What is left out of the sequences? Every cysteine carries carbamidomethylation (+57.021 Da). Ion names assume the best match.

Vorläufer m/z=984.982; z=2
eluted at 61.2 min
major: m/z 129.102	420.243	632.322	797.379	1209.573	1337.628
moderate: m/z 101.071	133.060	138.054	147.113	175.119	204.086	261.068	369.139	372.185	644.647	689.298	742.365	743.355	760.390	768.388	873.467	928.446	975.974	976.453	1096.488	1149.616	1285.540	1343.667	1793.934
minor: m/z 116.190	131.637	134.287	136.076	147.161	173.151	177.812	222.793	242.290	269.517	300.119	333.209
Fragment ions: y1 (147.113); y3 (333.209); y4 (420.243); y6 (632.322); y7 (760.390); y8 (873.467); y10 (1149.616); b4 (372.185); b7 (689.298); b10 (1096.488); b11 (1209.573); b12 (1337.628); y1-H2O (129.102); y7-H2O (742.365); y7-NH3 (743.355); parent-H2O^2+ (975.974); parent-NH3^2+ (976.453); int(PDS) (300.119); Imm-Q (101.071); Imm-Y (136.076)
Putative peptide: KGGETSEMYLIQPDSSVK - 99%
Calculated monoisotopic mass: 1967.9510 Da
Intensity explained: 65%
Backbone bonds with an ion: 9 of 17
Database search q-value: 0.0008
Measured neutral mass: 1967.949 Da
Order not fixed by the main ion series: K1-E4, T5-E7, Y9-L10, P13-D14, S16-V17

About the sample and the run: Origin (species): Homo sapiens. Sample conditions: material: tumor tissue; clinical group: adamantinomatous craniopharyngioma. The protein sample was treated with trypsin for digestion. Fragment spectra were generated by HCD and measured on Q Exactive Plus.